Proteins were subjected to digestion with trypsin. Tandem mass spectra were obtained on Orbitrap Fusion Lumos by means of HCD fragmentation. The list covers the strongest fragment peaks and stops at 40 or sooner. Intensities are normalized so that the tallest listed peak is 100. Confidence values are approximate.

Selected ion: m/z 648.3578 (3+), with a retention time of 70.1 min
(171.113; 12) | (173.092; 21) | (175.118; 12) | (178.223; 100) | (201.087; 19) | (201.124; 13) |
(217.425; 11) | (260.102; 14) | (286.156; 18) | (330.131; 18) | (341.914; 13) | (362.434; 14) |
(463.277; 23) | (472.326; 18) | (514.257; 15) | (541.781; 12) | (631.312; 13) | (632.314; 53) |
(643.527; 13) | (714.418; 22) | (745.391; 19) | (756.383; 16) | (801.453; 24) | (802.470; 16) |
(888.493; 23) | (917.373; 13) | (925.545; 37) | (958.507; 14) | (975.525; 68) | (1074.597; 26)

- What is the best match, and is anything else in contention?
  AEELK(+114.04)AIVSSSNQALLR
Estimated confidence: confident

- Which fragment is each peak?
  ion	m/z
a2	173.092
y1	175.118
b2	201.087
b3	330.131
y4	472.326
y6	714.418
b6	756.383
y7	801.453
y8	888.493
y9-17	958.507
y9	975.525
y10	1074.597